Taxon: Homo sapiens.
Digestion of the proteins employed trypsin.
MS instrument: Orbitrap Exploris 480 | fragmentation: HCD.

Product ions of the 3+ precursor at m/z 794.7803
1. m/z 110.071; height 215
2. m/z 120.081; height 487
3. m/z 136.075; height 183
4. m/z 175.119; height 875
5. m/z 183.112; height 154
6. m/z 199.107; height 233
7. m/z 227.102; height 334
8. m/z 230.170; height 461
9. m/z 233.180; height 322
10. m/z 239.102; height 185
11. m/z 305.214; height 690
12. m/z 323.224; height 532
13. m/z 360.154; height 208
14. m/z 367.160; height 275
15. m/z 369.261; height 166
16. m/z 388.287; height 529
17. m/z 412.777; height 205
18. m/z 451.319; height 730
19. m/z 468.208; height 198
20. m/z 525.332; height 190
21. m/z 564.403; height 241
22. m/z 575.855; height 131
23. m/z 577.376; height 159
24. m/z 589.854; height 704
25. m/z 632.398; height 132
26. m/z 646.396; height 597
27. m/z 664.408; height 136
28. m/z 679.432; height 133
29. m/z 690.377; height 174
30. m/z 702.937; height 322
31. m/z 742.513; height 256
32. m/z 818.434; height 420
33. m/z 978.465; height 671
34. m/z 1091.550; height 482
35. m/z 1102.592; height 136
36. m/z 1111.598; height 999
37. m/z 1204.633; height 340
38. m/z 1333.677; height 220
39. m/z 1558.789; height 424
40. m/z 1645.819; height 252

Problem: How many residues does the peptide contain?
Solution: 16 amino acid residues.

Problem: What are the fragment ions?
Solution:
- y_1, 175.119
- y_6, 690.377
- y_8, 818.434
- y_9, 978.465
- y_10, 1091.550
- y_11, 1204.633
- y_12, 1333.677
- y_14, 1558.789
- y_15, 1645.819
- b_1++, 369.261
- b_2++, 412.777
- b_4++, 525.332
- b_5++, 589.854
- b_6++, 646.396
- b_7++, 702.937
- y_3-NH3, 360.154
- intact tag, 305.214

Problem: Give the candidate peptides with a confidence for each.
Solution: (tmtpro)-K(tmtpro)SPQELLC(cam)GASLISDR
Estimated probability: 99%
Other contenders: none found

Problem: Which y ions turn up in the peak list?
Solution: y1, y6, y8, y9, y10, y11, y12, y14 and y15.

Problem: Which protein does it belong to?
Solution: Prothrombin (F2, P00734), residues 384 to 399 (other genes whose proteins hold it: 1).